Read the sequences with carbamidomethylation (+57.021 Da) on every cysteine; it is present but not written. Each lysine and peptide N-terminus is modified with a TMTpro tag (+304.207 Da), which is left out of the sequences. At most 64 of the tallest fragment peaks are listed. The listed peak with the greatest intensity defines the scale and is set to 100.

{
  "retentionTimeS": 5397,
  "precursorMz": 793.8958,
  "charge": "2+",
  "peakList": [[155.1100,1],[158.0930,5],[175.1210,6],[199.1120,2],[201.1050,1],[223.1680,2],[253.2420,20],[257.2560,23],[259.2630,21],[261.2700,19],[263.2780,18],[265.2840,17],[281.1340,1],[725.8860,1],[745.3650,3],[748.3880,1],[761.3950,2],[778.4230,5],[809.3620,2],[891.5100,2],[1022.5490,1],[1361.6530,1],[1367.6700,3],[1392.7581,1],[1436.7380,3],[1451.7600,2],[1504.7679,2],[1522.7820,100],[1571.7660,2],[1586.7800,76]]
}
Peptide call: SLGTDLMNEM[Oxidation]R
Confidence in the match: likely, 80%
Competing matches: SLGTDLM[Oxidation]NEMR - long shot, 10%
The peaks do not settle the modification site.
Protein: Integrin beta (Itgb1, G3HZ55) | Residues: 164-174 | Organism: Cricetulus griseus | Precursor neutral mass: 1585.777 Da
Peak assignments under the best match:
y1-17	158.09
y1	175.12
y6-64	745.37
b5	778.42
y6	809.36
b6	891.51
b7	1022.55
p	1586.78

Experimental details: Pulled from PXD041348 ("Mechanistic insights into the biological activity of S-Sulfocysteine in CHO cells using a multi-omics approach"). The analysed material came from Cricetulus griseus. Sample details: run type: fraction series; strain: CHO-K1 GS; material: cells; extract: tryptic peptides, high pH reversed-phase fraction; fraction: fraction 2. enzyme=trypsin. For these measurements the instrument was timsTOF Pro.